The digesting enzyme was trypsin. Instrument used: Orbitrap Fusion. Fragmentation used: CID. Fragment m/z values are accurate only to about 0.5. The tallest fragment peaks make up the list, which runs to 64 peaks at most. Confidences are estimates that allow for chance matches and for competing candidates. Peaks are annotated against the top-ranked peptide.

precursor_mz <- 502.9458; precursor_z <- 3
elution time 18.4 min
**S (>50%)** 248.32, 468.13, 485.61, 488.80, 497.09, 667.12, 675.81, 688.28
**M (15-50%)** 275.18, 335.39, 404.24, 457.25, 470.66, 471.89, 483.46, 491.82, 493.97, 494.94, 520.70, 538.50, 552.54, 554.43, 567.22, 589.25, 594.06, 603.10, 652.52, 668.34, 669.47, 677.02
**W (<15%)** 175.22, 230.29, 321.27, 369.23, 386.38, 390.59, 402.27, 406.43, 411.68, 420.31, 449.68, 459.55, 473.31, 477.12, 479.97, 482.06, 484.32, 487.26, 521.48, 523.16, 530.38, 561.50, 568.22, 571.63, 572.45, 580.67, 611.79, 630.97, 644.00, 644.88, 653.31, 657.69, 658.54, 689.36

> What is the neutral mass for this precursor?
1505.816 Da, where the mass equals 3 times (m/z − 1.00728).

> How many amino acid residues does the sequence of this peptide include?
Peptide length = 10 residues.

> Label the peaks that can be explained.
* 175.22 = y1 +R
* 404.24 = y3 +TQ
* 567.22 = y4 +Y
* 561.50 = y9++
* 386.38 = b1 +[+229.1629]-R
* 483.46 = b2 +P
* 669.47 = b4 +GE
* 470.66 = b6++ +K[+42.0106]T
* 552.54 = b7++ +Y
* 603.10 = b8++ +T
* 667.12 = b9++ +Q
* 497.09 = precursor-H2O+++
* 568.22 = y4 13C

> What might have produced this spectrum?
[+229.1629]-RPGEK[+42.0106]TYTQR
ID confidence: 99%